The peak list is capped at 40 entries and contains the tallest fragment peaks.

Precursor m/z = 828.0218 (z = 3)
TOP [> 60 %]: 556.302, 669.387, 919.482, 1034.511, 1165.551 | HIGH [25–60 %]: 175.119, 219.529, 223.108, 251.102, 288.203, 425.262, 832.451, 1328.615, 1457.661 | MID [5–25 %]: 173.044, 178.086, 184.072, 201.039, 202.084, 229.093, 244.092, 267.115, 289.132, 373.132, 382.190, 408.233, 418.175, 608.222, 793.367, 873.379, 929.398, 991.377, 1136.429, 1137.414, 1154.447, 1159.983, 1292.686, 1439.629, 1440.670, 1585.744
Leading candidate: YSNNEEC[+57.0215]KEYMDSYLMHLR 0.99
Modified residues: carbamidomethylation on C7
Theoretical neutral mass: 2481.0399 Da
Precursor error: +1.5 ppm
Intensity explained: 85%
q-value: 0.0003
Order taken from the database: N3-C7
Marked peaks:
- y1, 175.12
- y2, 288.20
- y3, 425.26
- y4, 556.30
- y5, 669.39
- y6, 832.45
- y7, 919.48
- y8, 1034.51
- y9, 1165.55
- y10, 1328.62
- y11, 1457.66
- y12, 1585.74
- y18^2, 1159.98
- b2, 251.10
- b9, 1154.45
- y3-NH3, 408.23
- y11-H2O, 1439.63
- y14-NH3^2, 929.40
- b9-H2O, 1136.43
- b9-NH3, 1137.41
- a2, 223.11
- int(SN-H2O), 184.07
- int(SN), 202.08
- int(NN), 229.09
- int(NE), 244.09
- int(C[+57.0215]K), 289.13
- int(LMH), 382.19
- int(EC[+57.0215]K), 418.18

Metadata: Taxon: Plasmodium falciparum 3D7. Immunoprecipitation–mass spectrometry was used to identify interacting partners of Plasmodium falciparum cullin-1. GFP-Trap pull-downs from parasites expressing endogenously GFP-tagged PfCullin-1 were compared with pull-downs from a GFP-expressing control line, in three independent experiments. Enzymatic digestion was performed using trypsin. Mass spectrometer Q Exactive HF, fragmentation HCD.